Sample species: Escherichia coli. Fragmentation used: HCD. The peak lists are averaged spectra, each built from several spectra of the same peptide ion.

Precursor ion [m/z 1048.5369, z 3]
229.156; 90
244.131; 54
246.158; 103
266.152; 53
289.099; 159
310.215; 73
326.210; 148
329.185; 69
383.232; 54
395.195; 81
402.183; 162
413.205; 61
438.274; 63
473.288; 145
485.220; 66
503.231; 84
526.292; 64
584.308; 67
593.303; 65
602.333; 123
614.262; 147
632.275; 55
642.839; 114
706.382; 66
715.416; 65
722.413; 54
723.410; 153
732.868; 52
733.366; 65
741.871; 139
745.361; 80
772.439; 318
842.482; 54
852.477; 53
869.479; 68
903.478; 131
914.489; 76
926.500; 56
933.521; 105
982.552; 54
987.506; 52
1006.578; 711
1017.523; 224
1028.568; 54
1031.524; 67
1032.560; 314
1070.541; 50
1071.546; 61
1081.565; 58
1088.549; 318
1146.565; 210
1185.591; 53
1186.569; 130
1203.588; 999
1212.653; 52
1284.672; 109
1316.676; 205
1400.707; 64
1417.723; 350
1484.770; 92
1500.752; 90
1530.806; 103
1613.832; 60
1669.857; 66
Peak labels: 246.158: y2 +AR, 473.288: y4 +NL, 602.333: y5 +E, 715.416: y6 +L, 772.439: y7 +G, 903.478: y8 +M, 1017.523: y9 +N, 1146.565: y10 +E, 1203.588: y11 +G, 1316.676: y12 +L, 1417.723: y13 +T, 1530.806: y14 +I, 1028.568: y19++, 402.183: b3 +[Acetyl]-MN[Deamidated]L, 503.231: b4 +T, 632.275: b5 +E, 745.361: b6 +L, 987.506: b8 +KN, 1088.549: b9 +T, 1185.591: b10 +P, 593.303: b10++, 1284.672: b11 +V, 642.839: b11++, 1500.752: b13 +SE, 1613.832: b14 +L, 914.489: b16++ +IT, 584.308: y5-H2O, 1400.707: y13-NH3, 485.220: b4-H2O, 614.262: b5-H2O, 1070.541: b9-H2O, 741.871: b13-H2O++, 413.205: internal PVSE, 526.292: internal PVSEL, 1071.546: b9-H2O iso1
Potential peptides:
1. [Acetyl]-MN[Deamidated]LTELKNTPVSELITLGENMGLENLAR (prob. 99%)
Chemical formula: C134H227N35O47S2
Calculated monoisotopic mass: 3142.5890 Da
Intensity explained: 62%
Protein: Transcription termination factor Rho (rho, P0AG30)
Organism: Escherichia coli